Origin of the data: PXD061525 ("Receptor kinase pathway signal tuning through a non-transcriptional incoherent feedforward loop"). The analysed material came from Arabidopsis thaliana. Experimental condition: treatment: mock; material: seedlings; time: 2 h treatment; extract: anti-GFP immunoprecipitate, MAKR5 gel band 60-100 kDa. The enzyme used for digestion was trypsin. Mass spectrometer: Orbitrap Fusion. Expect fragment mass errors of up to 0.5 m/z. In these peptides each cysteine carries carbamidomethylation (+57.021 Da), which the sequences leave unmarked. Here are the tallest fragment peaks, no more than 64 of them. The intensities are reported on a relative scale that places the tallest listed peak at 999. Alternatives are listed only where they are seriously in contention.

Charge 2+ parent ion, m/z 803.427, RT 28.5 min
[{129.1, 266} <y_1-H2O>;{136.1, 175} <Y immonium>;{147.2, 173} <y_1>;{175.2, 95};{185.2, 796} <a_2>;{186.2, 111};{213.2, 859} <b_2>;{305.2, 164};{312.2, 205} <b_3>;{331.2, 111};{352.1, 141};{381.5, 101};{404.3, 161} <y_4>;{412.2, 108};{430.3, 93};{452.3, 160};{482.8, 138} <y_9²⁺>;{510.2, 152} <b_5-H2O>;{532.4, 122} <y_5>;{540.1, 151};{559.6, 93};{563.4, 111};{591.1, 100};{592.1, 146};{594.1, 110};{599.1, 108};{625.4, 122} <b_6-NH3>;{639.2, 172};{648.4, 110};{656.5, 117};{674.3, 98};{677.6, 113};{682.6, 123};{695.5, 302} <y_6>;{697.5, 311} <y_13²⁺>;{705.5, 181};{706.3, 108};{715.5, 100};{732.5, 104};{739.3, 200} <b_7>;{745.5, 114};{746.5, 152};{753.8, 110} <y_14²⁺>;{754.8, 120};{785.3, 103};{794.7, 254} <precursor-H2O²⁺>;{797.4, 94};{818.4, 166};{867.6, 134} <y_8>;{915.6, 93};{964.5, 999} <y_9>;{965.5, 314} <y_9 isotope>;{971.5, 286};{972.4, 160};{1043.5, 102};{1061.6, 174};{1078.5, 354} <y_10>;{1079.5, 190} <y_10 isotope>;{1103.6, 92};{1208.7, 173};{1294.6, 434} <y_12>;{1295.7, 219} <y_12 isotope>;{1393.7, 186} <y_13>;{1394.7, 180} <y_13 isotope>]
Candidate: VIVSENPGDYKGSLK (0.99)
Cleavages seen: 10 of 14
Neutral mass: 1604.839 Da
Order not fixed by the main ion series: S4-E5, G8-D9, G12-L14